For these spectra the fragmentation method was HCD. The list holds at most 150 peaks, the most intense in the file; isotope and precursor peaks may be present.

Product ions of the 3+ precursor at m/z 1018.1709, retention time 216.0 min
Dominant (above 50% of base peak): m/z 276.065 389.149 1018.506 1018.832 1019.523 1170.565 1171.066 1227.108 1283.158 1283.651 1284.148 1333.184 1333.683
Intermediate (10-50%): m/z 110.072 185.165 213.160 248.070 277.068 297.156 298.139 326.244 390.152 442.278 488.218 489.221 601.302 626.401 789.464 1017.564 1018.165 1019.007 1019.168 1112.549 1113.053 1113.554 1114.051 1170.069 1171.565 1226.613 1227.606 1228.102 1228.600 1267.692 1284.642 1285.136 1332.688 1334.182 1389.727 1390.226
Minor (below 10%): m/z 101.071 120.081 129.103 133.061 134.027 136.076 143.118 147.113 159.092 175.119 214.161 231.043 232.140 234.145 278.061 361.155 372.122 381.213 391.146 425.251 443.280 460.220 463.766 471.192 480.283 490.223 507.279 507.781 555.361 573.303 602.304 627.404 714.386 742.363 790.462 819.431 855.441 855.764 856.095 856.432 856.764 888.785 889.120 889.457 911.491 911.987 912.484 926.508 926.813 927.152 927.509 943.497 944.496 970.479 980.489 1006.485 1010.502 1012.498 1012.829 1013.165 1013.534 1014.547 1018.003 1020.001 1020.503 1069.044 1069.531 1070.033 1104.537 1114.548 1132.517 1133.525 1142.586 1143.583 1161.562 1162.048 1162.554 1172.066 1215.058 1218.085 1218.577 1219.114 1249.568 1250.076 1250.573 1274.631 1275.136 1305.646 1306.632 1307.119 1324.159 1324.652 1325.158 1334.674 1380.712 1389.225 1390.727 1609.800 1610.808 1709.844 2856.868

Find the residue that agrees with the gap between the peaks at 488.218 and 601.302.
The difference is 113.084, which corresponds to leucine or isoleucine (L/I), residue mass 113.084.

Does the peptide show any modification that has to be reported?
Yes; deamidation on N1 and carbamidomethylation on C2.

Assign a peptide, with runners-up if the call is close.
N[+0.9840]C[+57.0215]IVLIDSTPYRQWYESHYALPLGR (confidence 0.99)

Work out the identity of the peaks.
y1 at 175.12, y2 at 232.14, y4 at 442.28, y5 at 555.36, y6 at 626.40, y7 at 789.46, y8 at 926.51, y8^2 at 463.77, y9 at 1013.53, y9^2 at 507.28, y10 at 1142.59, y11 at 1305.65, y17^2 at 1069.04, y18^2 at 1112.55, y19^2 at 1170.07, y20^2 at 1226.61, y21^2 at 1283.16, y22^2 at 1332.69, y22^3 at 888.79, y23^2 at 1389.23, b2 at 276.07, b3 at 389.15, b4 at 488.22, b5 at 601.30, b6 at 714.39, b18^2 at 1132.52, b20^2 at 1249.57, y4-NH3 at 425.25, y19-NH3^2 at 1161.56, y20-NH3^2 at 1218.09, y21-NH3^2 at 1274.63, y22-NH3^2 at 1324.16, y23-NH3^2 at 1380.71, b3-NH3 at 372.12, b4-NH3 at 471.19, a2 at 248.07, a3 at 361.16, a4 at 460.22, a5 at 573.30, p-NH3^3 at 1012.50, p^3 at 1018.17, IV-CO internal at 185.17, IV internal at 213.16, IVL internal at 326.24, immonium Q at 101.07, immonium H at 110.07, immonium Y at 136.08, immonium W at 159.09, IV internal M+1 at 214.16, b2 M+1 at 277.07, b3 M+1 at 390.15, y4 M+1 at 443.28, b4 M+1 at 489.22, b4 M+2 at 490.22, y9^2 M+1 at 507.78, b5 M+1 at 602.30, y6 M+1 at 627.40, y7 M+1 at 790.46, y22^3 M+1 at 889.12, y22^3 M+2 at 889.46, y8 M+1 at 927.51, p-NH3^3 M+1 at 1012.83, p-NH3^3 M+2 at 1013.17, y9 M+1 at 1014.55, p^3 M+1 at 1018.51, p^3 M+2 at 1018.83, p^3 M+3 at 1019.17, y18^2 M+1 at 1113.05, y18^2 M+2 at 1113.55, y18^2 M+3 at 1114.05, y10 M+1 at 1143.58, y19^2 M+1 at 1170.57, y19^2 M+2 at 1171.07, y19^2 M+3 at 1171.57, y20-NH3^2 M+1 at 1218.58, y20^2 M+1 at 1227.11, y20^2 M+2 at 1227.61, y20^2 M+3 at 1228.10, b20^2 M+1 at 1250.08, b20^2 M+2 at 1250.57, y21-NH3^2 M+1 at 1275.14, y21^2 M+1 at 1283.65, y21^2 M+2 at 1284.15, y21^2 M+3 at 1284.64, y22-NH3^2 M+1 at 1324.65, y22-NH3^2 M+2 at 1325.16, y22^2 M+1 at 1333.18, y22^2 M+2 at 1333.68, y22^2 M+3 at 1334.18, y23^2 M+1 at 1389.73, y23^2 M+2 at 1390.23, y23^2 M+3 at 1390.73